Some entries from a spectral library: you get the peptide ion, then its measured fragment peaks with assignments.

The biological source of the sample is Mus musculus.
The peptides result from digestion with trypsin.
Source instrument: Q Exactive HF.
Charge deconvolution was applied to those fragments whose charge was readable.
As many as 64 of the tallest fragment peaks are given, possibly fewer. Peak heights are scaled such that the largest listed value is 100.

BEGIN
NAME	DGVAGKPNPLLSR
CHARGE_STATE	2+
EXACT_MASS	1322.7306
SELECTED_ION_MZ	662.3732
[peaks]
picco 147.113 int. 2
picco 173.056 int. 1 [b(2)+]
picco 175.119 int. 3 [y(1)+]
picco 185.165 int. 3
picco 186.124 int. 11
picco 200.140 int. 1
picco 242.187 int. 1
picco 243.145 int. 2
picco 257.161 int. 6 [int(AGK)]
picco 272.124 int. 14 [b(3)+]
picco 272.172 int. 8
picco 343.163 int. 2 [b(4)+]
picco 372.188 int. 1
picco 398.738 int. 1 [y(7)++]
picco 435.742 int. 2
picco 453.283 int. 1
picco 585.378 int. 3 [y(5)+]
picco 589.360 int. 2
picco 605.800 int. 2
picco 653.867 int. 3 [parent-NH3++]
picco 729.397 int. 1
picco 796.468 int. 64 [y(7)+]
picco 869.476 int. 8
picco 870.478 int. 21
picco 951.519 int. 1
picco 981.587 int. 17 [y(9)+]
picco 1046.480 int. 2
picco 1052.626 int. 21 [y(10)+]
picco 1080.616 int. 11
picco 1081.516 int. 1
picco 1082.494 int. 4
picco 1110.513 int. 3
picco 1192.601 int. 5
picco 1193.616 int. 6
picco 1203.651 int. 25
picco 1208.716 int. 8 [y(12)+]
picco 1323.744 int. 100 [parent+]
END
Certainty: confident, 99%

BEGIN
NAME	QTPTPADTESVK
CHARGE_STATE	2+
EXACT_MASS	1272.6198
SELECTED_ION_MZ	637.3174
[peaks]
picco 140.071 int. 10
picco 147.113 int. 3 [y(1)+]
picco 157.097 int. 1
picco 171.113 int. 16 [int(TP-CO)]
picco 175.072 int. 1
picco 175.119 int. 4
picco 180.359 int. 1
picco 181.097 int. 2 [int(TP-H2O)]
picco 184.108 int. 12
picco 185.092 int. 15
picco 186.087 int. 1
picco 198.409 int. 1
picco 199.108 int. 18 [int(TP)]
picco 202.119 int. 13 [a(2)+]
picco 212.103 int. 17 [b(2)-H2O+]
picco 213.087 int. 4 [b(2)-NH3+]
picco 220.106 int. 1
picco 230.114 int. 18 [b(2)+]
picco 232.769 int. 1
picco 311.977 int. 2
picco 345.504 int. 1
picco 347.330 int. 1
picco 367.199 int. 1 [int(PTPA)]
picco 401.212 int. 2
picco 413.894 int. 1
picco 469.757 int. 4
picco 514.216 int. 3 [int(PADTE)]
picco 529.362 int. 1
picco 563.304 int. 5 [y(5)+]
picco 678.333 int. 3 [y(6)+]
picco 709.361 int. 2
picco 723.255 int. 2
picco 729.535 int. 3
picco 746.884 int. 2
picco 749.369 int. 2 [y(7)+]
picco 846.421 int. 100 [y(8)+]
picco 947.474 int. 3 [y(9)+]
picco 1044.521 int. 83 [y(10)+]
picco 1153.601 int. 7
picco 1237.607 int. 9
picco 1255.617 int. 21
picco 1273.651 int. 53
END
Certainty: confident, 99%

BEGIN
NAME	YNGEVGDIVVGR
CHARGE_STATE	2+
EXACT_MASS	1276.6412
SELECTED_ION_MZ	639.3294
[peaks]
picco 157.134 int. 2
picco 169.134 int. 2
picco 172.072 int. 2 [int(NG)]
picco 173.129 int. 2
picco 175.119 int. 17 [y(1)+]
picco 181.097 int. 2
picco 187.072 int. 2 [int(GE)]
picco 187.144 int. 2
picco 197.129 int. 2
picco 201.124 int. 2 [int(EV-CO)]
picco 216.098 int. 3
picco 229.118 int. 2 [int(EV)]
picco 232.141 int. 12 [y(2)+]
picco 233.092 int. 16
picco 242.150 int. 2
picco 246.156 int. 2
picco 250.118 int. 6 [a(2)+]
picco 261.087 int. 8 [b(2)-NH3+]
picco 278.114 int. 17 [b(2)+]
picco 284.197 int. 24
picco 286.139 int. 3 [int(GEV)]
picco 288.202 int. 2
picco 301.114 int. 8 [int(NGE)]
picco 303.178 int. 7
picco 306.161 int. 2
picco 306.181 int. 7
picco 317.124 int. 2 [b(3)-H2O+]
picco 331.209 int. 6 [y(3)+]
picco 335.135 int. 9 [b(3)+]
picco 359.241 int. 7
picco 383.156 int. 3
picco 401.146 int. 6
picco 419.158 int. 10
picco 425.217 int. 2
picco 430.278 int. 15 [y(4)+]
picco 443.227 int. 2
picco 447.151 int. 9 [b(4)-NH3+]
picco 458.308 int. 6
picco 464.178 int. 4 [b(4)+]
picco 500.214 int. 2
picco 503.257 int. 9
picco 518.228 int. 2
picco 543.362 int. 22 [y(5)+]
picco 590.325 int. 5
picco 618.282 int. 5
picco 630.321 int. 7 [parent-H2O++]
picco 641.360 int. 4 [y(6)-NH3+]
picco 658.389 int. 9 [y(6)+]
picco 661.364 int. 5
picco 701.393 int. 9
picco 705.317 int. 38
picco 715.410 int. 83 [y(7)+]
picco 814.479 int. 52 [y(8)+]
picco 818.402 int. 5
picco 823.427 int. 2
picco 830.435 int. 22
picco 905.436 int. 8
picco 943.522 int. 11 [y(9)+]
picco 993.501 int. 100
picco 1000.544 int. 65 [y(10)+]
picco 1033.485 int. 2
picco 1079.552 int. 3
picco 1114.589 int. 7 [y(11)+]
picco 1164.607 int. 8
END
Certainty: confident, 99%

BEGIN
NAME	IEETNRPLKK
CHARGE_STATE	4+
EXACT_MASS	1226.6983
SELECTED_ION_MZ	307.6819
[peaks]
picco 140.071 int. 6
picco 147.113 int. 52 [y(1)+]
picco 149.024 int. 8
picco 161.097 int. 3
picco 161.133 int. 5
picco 163.039 int. 30
picco 167.082 int. 28
picco 175.119 int. 18
picco 183.113 int. 3
picco 183.150 int. 5
picco 185.092 int. 3
picco 195.077 int. 41
picco 213.088 int. 24 [int(ET-H2O)]
picco 215.139 int. 8 [a(2)+]
picco 231.098 int. 13 [int(ET)]
picco 241.082 int. 32
picco 243.135 int. 6 [b(2)+]
picco 243.177 int. 7 [y(4)++]
picco 244.166 int. 4
picco 254.125 int. 16
picco 261.992 int. 11
picco 271.152 int. 8 [int(NR)]
picco 272.172 int. 16
picco 275.208 int. 16 [y(2)+]
picco 323.862 int. 6
picco 339.240 int. 6 [int(PLK)]
picco 342.132 int. 4
picco 354.531 int. 11
picco 360.874 int. 10
picco 369.736 int. 8 [y(6)-NH3++]
picco 372.199 int. 16 [int(TNR)]
picco 374.219 int. 4
picco 388.294 int. 7 [y(3)+]
picco 396.727 int. 4
picco 419.769 int. 7 [y(7)-H2O++]
picco 433.221 int. 8
picco 454.260 int. 3
picco 483.231 int. 3
picco 484.288 int. 6 [y(8)-H2O++]
picco 484.790 int. 13
picco 485.344 int. 26 [y(4)+]
picco 495.339 int. 4 [int(RPLK)]
picco 554.343 int. 8
picco 582.336 int. 7
picco 599.322 int. 3
picco 599.365 int. 4
picco 609.384 int. 25
picco 641.447 int. 25 [y(5)+]
picco 710.434 int. 28
picco 712.441 int. 4
picco 728.444 int. 5
picco 750.341 int. 3
picco 755.490 int. 48 [y(6)+]
picco 755.911 int. 3
picco 821.470 int. 4
picco 839.518 int. 7 [y(7)-NH3+]
picco 840.472 int. 3
picco 856.537 int. 100 [y(7)+]
picco 938.078 int. 3
picco 967.571 int. 20 [y(8)-H2O+]
picco 1050.782 int. 3
picco 1078.601 int. 21
picco 1096.612 int. 41 [y(9)-H2O+]
picco 1266.899 int. 4
END
Certainty: confident, 99%

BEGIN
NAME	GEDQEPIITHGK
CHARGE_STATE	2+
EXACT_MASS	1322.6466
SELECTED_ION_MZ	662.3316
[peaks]
picco 141.066 int. 2
picco 147.113 int. 2 [y(1)+]
picco 159.077 int. 6 [a(2)+]
picco 187.072 int. 15 [b(2)+]
picco 195.088 int. 3 [int(HG)]
picco 204.134 int. 4 [y(2)+]
picco 211.144 int. 2 [int(PI)]
picco 213.098 int. 1
picco 219.869 int. 1
picco 227.066 int. 3
picco 239.114 int. 1 [int(TH)]
picco 241.082 int. 2
picco 244.093 int. 20 [int(DQ)]
picco 261.156 int. 1
picco 277.086 int. 6
picco 283.140 int. 2
picco 302.098 int. 9 [b(3)+]
picco 302.817 int. 1
picco 316.048 int. 1
picco 318.178 int. 11
picco 319.125 int. 7
picco 330.112 int. 27
picco 341.194 int. 14 [y(3)+]
picco 356.109 int. 3
picco 373.136 int. 3 [int(EDQ)]
picco 383.235 int. 3 [y(7)++]
picco 398.168 int. 1
picco 413.131 int. 3 [b(4)-NH3+]
picco 414.653 int. 1
picco 416.890 int. 1
picco 430.159 int. 1 [b(4)+]
picco 433.203 int. 11
picco 442.164 int. 1
picco 442.241 int. 21 [y(4)+]
picco 449.437 int. 1
picco 459.155 int. 2
picco 493.239 int. 2
picco 503.272 int. 2 [y(9)-NH3++]
picco 510.186 int. 3
picco 511.253 int. 7
picco 530.234 int. 4
picco 541.190 int. 2 [b(5)-H2O+]
picco 544.221 int. 2
picco 546.289 int. 8
picco 555.323 int. 3 [y(5)+]
picco 559.201 int. 8 [b(5)+]
picco 562.335 int. 2 [int(PIITH)]
picco 574.180 int. 3
picco 612.764 int. 3
picco 653.828 int. 2
picco 729.538 int. 2
picco 732.353 int. 19
picco 760.244 int. 2
picco 765.463 int. 100 [y(7)+]
picco 847.381 int. 21
picco 876.496 int. 3 [y(8)-H2O+]
picco 894.504 int. 13 [y(8)+]
picco 958.407 int. 2
picco 976.422 int. 17
picco 1137.592 int. 3 [y(10)+]
picco 1241.526 int. 9
picco 1323.650 int. 14 [parent+]
END
Certainty: confident, 99%

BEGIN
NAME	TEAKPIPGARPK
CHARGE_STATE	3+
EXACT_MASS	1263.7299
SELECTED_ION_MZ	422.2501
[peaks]
picco 140.071 int. 2
picco 147.113 int. 7 [y(1)+]
picco 149.024 int. 2
picco 155.093 int. 8
picco 168.066 int. 2
picco 173.129 int. 3
picco 175.119 int. 7
picco 183.149 int. 13
picco 185.092 int. 2
picco 200.140 int. 6
picco 203.103 int. 22 [a(2)+]
picco 211.144 int. 8
picco 211.155 int. 1
picco 221.104 int. 2
picco 226.119 int. 1 [int(PGA)]
picco 226.155 int. 2 [y(2)-H2O+]
picco 231.097 int. 11 [b(2)+]
picco 234.144 int. 2
picco 237.124 int. 18
picco 241.659 int. 2
picco 248.115 int. 2
picco 249.099 int. 11
picco 265.118 int. 4
picco 266.125 int. 13
picco 267.115 int. 2
picco 294.156 int. 2
picco 296.682 int. 3
picco 322.189 int. 2
picco 322.667 int. 2
picco 353.912 int. 1
picco 367.234 int. 2
picco 382.219 int. 2 [int(PGAR)]
picco 382.281 int. 11
picco 394.741 int. 3
picco 405.226 int. 3
picco 413.253 int. 2
picco 413.751 int. 2
picco 418.764 int. 2
picco 442.764 int. 8
picco 452.250 int. 1
picco 466.315 int. 2
picco 471.303 int. 1 [y(4)+]
picco 482.310 int. 3 [y(9)++]
picco 497.284 int. 3
picco 499.809 int. 3
picco 528.326 int. 27 [y(5)+]
picco 579.362 int. 45
picco 587.239 int. 1
picco 610.366 int. 4
picco 612.373 int. 17 [a(6)+]
picco 625.379 int. 99 [y(6)+]
picco 640.369 int. 5 [b(6)+]
picco 644.327 int. 6
picco 697.401 int. 3
picco 715.410 int. 1
picco 729.378 int. 3
picco 787.471 int. 9
picco 835.517 int. 7 [y(8)+]
picco 836.517 int. 8
picco 843.505 int. 100
picco 885.524 int. 26
picco 1154.065 int. 1
picco 1183.549 int. 2
picco 1255.912 int. 2
END
Certainty: confident, 99%